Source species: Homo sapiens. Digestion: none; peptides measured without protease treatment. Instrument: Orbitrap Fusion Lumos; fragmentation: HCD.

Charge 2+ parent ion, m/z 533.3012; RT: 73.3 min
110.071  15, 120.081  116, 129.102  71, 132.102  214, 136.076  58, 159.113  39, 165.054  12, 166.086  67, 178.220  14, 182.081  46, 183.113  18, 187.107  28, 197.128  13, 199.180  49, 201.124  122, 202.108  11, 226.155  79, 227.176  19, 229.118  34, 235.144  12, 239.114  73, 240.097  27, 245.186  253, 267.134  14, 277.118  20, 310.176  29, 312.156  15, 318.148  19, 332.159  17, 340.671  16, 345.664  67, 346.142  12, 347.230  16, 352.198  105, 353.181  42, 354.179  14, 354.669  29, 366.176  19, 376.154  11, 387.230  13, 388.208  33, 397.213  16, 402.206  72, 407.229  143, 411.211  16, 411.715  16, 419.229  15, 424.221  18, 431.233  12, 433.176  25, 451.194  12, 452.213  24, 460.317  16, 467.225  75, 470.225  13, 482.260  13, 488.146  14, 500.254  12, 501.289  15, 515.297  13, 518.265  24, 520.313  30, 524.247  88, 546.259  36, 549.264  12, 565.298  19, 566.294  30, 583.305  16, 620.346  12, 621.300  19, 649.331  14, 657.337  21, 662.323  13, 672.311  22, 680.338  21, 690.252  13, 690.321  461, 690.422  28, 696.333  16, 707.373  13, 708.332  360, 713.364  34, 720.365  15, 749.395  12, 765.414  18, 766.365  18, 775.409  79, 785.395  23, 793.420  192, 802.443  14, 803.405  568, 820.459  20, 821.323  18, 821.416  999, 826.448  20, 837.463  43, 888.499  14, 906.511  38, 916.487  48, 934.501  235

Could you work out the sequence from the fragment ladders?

Since the precursor at m/z 533.3012 has charge 2+, its neutral mass is 1064.588 Da.

For the b series, read from the N-terminus and start from a proton (1.007):
b2 239.114: +238.107 = a gap, perhaps H + T
b3 352.198: +113.084 = L/I
b4 467.225: +115.027 = D
b5 524.247: +57.022 = G
b6 621.300: +97.053 = P
b7 708.332: +87.032 = S
b8 821.416: +113.084 = L/I
b9 934.501: +113.085 = L/I
What is left from the last b ion to MH+ less water: 113.08 = L/I

Reading, N- to C-terminus: [238.107 Da]LDGPSLLL (unresolved stretches are given as masses). L is written for L/I.

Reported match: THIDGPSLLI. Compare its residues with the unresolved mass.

The gap of 238.107 is TH, calculated 238.107.
The peptide's calculated mass is 1064.587 Da.

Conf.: firm
Peak annotations: imm(H) 110.07, y1+ 132.10, int SL-H2O 183.11, int SL 201.12, y2-H2O+ 227.18, int ID 229.12, b2+ 239.11, y2+ 245.19, b7-H2O++ 345.66, b3+ 352.20, b7++ 354.67, int HID 366.18, b8-H2O++ 402.21, b8++ 411.21, b8++ M+1 411.72, b4+ 467.23, b5+ 524.25, b6+ 621.30, a7+ 680.34, b7-H2O+ 690.32, b7+ 708.33, a8+ 793.42, b8-H2O+ 803.41, b8+ 821.42, b9-H2O+ 916.49, b9+ 934.50